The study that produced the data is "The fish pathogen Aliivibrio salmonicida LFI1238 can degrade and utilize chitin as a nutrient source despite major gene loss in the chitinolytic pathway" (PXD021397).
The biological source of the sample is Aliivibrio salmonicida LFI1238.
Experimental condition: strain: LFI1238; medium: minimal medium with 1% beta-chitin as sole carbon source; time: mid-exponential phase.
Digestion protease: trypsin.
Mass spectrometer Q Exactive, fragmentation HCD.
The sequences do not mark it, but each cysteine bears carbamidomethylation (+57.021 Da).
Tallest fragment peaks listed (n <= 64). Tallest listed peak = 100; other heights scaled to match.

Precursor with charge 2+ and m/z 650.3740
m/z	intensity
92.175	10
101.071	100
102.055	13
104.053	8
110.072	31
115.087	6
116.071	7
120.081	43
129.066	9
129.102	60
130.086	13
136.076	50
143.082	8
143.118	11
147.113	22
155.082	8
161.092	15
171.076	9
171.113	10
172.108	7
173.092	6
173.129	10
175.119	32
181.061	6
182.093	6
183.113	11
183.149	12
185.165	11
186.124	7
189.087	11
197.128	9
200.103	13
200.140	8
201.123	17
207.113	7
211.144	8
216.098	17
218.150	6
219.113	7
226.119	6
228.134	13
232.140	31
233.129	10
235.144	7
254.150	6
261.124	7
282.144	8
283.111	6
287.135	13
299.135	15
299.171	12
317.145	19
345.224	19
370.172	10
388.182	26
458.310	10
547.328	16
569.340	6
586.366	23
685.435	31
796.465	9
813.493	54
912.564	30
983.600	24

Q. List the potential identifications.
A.
1. TSQAVQVQILGR (99%)

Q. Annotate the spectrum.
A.
Q immonium 101.071
y7+ 813.493
y1+ 175.119
y2+ 232.140
y6+ 685.435
y8+ 912.564
b4+ 388.182
y9+ 983.600
y5+ 586.366
y3+ 345.224
b3+ 317.145
a2+ 161.092
b3-H2O+ 299.135
int. SQA 287.135
int. QAV 299.171
b2+ 189.087
y4+ 458.310
b4-H2O+ 370.172
b2-H2O+ 171.076
y7-NH3+ 796.465
y5-NH3+ 569.340

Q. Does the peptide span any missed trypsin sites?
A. No missed sites.

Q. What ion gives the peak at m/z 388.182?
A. The ion at m/z 388.182 is b4+, corresponding to the first 4 residues (TSQA), charge 1+.

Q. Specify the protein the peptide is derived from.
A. Cell division protein ZapA (VSAL_I2540, B6EKP4), residues 7 to 18.